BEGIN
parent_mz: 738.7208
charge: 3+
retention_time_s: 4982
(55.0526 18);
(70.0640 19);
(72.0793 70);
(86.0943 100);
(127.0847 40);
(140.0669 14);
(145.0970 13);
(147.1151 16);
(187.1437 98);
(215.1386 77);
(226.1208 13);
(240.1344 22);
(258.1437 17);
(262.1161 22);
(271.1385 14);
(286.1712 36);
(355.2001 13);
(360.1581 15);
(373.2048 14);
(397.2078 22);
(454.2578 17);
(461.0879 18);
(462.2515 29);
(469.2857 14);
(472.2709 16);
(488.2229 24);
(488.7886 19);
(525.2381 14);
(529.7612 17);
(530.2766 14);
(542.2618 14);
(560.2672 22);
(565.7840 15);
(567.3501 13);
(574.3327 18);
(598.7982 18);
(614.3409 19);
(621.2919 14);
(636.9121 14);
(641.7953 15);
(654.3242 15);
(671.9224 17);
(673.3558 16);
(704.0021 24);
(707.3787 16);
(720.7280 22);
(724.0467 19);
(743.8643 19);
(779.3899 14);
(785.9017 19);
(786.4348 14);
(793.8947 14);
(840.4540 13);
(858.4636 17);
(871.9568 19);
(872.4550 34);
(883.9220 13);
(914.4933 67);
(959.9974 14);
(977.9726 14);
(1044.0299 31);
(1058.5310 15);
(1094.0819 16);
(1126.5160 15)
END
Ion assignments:
72.08: immonium V
86.09: immonium L/I
147.12: y(1)
187.14: a(2)
215.14: b(2)
240.13: int(ASV-H2O)
258.14: int(ASV)
286.17: b(3)
355.20: b(4)-H2O
373.20: b(4)
397.21: y(3)
454.26: b(5)-H2O
472.27: b(5)
542.26: y(4)-H2O
560.27: y(4)
567.35: b(6)-H2O
614.34: y(11)(2+)
673.36: y(5)
786.43: y(6)
840.45: b(9)-H2O
858.46: b(9)
871.96: y(16)(2+)
872.46: y(16)(2+) M+1
914.49: y(8)
1058.53: b(11)
Best match: TLASVLGSEEAAK[+43.0058]GALIYSYK, 0.90
Modifications: carbamylation on K13; Elemental formula: C99H160N24O33; Monoisotopic mass: 2213.1580 Da; Mass error: -7.8 ppm; Matched intensity: 53%; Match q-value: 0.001; Order not shown by the fragments: T1-L2, L6-E9, A12-K13, G14-A15, S19-Y20

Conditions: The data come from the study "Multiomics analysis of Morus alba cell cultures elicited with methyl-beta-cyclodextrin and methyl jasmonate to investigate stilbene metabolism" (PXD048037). organism=Morus alba. Lyophilized cells washed, phenol protein extraction, methanol/ammonium acetate precipitation, trypsin digestion, C18 cleanup; Agilent 1290 UHPLC with AdvanceBio Peptide mapping column, 3-40% ACN gradient, 6550 iFunnel Q-TOF, Auto MS/MS top 20, label-free. Experimental condition: material: suspension culture cells; extract: total protein, phenol extraction, tryptic digest. Enzyme used for proteolysis: trypsin. Fragment spectra were generated by CID and measured on 6550 iFunnel Q-TOF LC/MS.